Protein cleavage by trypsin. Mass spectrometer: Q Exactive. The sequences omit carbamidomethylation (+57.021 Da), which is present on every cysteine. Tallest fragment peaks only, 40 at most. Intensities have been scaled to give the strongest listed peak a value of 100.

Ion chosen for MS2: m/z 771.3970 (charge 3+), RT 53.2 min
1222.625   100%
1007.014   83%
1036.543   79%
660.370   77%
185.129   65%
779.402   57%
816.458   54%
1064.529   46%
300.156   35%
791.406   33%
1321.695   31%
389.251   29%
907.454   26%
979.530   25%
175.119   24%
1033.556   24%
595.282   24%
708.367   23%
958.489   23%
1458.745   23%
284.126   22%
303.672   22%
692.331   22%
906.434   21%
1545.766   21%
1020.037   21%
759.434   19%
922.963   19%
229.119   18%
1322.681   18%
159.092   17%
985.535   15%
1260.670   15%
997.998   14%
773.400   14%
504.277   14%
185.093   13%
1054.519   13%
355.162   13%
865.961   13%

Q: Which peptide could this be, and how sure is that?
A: AIDPADALSHVWGYGVGVDLTR (near certain)

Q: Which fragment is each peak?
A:
y11 1222.625
y19^2+ 1007.014
y10 1036.543
y6 660.370
b2 185.129
y8 816.458
y20^2+ 1064.529
b3 300.156
y12 1321.695
y3 389.251
y9 979.530
y1 175.119
y18^2+ 958.489
y13 1458.745
int(DPA) 284.126
y7 759.434
y17^2+ 922.963
int(ID) 229.119
Imm-W 159.092
y14^2+ 773.400
y4 504.277
int(PADA) 355.162
Probable second peptide in the scan: AGFPPIHLAEINFQALYEQR (3+, m/z 772.07): y4 595.282, y5 708.367, y6 779.402, b12 1260.670